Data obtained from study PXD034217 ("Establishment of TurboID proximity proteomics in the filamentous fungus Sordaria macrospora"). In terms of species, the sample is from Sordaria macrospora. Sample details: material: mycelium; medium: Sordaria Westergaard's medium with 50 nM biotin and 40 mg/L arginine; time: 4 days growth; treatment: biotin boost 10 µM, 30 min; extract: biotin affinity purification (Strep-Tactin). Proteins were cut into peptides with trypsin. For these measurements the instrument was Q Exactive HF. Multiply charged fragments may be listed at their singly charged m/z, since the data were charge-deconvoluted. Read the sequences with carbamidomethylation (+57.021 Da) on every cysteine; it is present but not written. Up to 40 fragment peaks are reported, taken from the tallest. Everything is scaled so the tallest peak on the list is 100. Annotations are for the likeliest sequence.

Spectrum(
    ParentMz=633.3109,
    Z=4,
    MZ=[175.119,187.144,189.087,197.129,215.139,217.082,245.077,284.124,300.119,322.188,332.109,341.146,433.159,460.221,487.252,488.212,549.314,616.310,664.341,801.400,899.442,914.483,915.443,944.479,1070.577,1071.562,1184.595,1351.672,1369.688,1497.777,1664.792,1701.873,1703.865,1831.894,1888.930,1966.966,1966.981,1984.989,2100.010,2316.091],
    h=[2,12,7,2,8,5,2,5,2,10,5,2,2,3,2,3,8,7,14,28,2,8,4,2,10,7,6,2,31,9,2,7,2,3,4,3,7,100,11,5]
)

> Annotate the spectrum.
175.119 y1, 187.144 a2, 189.087 internal-TS, 197.129 b2-H2O, 215.139 b2, 217.082 internal-SE, 245.077 internal-ED, 284.124 internal-PGE, 300.119 internal-PSN[Deamidated], 322.188 y2, 332.109 internal-SED, 341.146 internal-PGEG, 433.159 internal-TSED, 488.212 internal-PGEGF, 549.314 y4, 616.310 internal-PGEGFK, 664.341 y5, 801.400 y6, 914.483 y7, 944.479 y17(2+), 1070.577 y9, 1351.672 y12-H2O, 1369.688 y12, 1497.777 y13, 1701.873 y15, 1966.981 y18-H2O, 1984.989 y18, 2100.010 y19, 2316.091 y21

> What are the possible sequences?
ITSEDPGEGFKPSN[Deamidated]GVLHDLNFR (90%)

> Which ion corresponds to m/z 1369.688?
The ion y12 gives the peak at m/z 1369.688; it corresponds to the last 12 residues (PSNGVLHDLNFR), charge 1+.

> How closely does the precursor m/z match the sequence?
The theoretical m/z is 633.3107, which gives an error of +0.4 ppm.

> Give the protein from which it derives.
Biotin carboxylase (SMACR_09567, A0A8S8ZG96), residues 451 to 473.